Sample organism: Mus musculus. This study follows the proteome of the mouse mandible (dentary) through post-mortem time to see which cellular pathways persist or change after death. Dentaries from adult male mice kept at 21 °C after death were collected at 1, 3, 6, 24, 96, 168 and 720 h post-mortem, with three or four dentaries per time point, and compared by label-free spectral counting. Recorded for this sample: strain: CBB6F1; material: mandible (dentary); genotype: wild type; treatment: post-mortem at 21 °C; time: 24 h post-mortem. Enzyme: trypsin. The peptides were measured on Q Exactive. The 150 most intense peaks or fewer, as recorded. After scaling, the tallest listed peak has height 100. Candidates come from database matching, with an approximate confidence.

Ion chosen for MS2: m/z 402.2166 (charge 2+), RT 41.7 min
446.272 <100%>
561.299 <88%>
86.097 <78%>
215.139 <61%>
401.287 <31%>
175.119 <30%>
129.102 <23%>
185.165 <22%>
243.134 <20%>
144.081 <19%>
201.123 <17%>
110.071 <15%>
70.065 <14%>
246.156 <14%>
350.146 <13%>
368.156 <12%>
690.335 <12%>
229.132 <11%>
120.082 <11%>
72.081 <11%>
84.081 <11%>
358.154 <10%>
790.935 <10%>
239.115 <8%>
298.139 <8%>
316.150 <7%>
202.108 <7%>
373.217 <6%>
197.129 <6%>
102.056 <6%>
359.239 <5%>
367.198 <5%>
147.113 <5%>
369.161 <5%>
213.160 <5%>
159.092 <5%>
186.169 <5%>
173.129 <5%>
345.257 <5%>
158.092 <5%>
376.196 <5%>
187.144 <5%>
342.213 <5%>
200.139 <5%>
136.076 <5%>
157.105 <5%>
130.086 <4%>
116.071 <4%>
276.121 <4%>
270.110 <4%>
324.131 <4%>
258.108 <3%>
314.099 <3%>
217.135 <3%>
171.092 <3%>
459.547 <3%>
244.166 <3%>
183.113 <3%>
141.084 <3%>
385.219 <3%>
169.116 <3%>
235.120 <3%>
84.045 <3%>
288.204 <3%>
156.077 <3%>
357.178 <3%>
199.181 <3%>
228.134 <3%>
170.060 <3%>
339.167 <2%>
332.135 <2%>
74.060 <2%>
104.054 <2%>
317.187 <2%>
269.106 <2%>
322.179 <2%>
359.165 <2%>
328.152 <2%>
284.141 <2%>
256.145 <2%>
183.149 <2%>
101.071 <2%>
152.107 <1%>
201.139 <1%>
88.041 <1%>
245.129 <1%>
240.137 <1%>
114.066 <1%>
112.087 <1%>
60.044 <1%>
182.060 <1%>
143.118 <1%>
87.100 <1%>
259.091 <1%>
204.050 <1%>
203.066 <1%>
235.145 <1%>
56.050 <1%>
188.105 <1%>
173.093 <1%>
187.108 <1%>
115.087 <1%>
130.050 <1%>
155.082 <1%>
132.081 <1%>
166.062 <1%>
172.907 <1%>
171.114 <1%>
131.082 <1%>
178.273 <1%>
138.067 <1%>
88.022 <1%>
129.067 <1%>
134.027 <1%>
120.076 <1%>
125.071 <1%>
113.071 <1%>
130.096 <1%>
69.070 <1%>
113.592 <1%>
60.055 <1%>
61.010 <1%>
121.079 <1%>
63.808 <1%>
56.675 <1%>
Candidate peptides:
#1 LEDSLAR - 99%
PTMs: none
Chemical formula: C33H58N10O13
Precursor mass error: +0.2 ppm
From protein: Prelamin-A/C (Lmna, P48678)
Residues: 323-329
Neutral mass: 802.419 Da
Specificity: one end was not made by the enzyme
Order taken from the database: none
Identified fragments:
* 446.272 = y4
* 561.299 = y5
* 86.097 = imm(L/I)
* 215.139 = a2
* 175.119 = y1
* 243.134 = b2
* 201.123 = int SL
* 246.156 = y2
* 690.335 = y6
* 229.132 = y2-NH3
* 298.139 = int DSL-H2O
* 316.150 = int DSL
* 102.056 = imm(E)
* 359.239 = y3
* 173.129 = int SL-CO
* 158.092 = y1-NH3
* 342.213 = y3-NH3
* 183.113 = int SL-H2O
* 84.045 = imm(E-H2O)
* 112.087 = imm(R-NH3)
* 60.044 = imm(S)
* 87.100 = imm(L/I) M+1
* 203.066 = int DS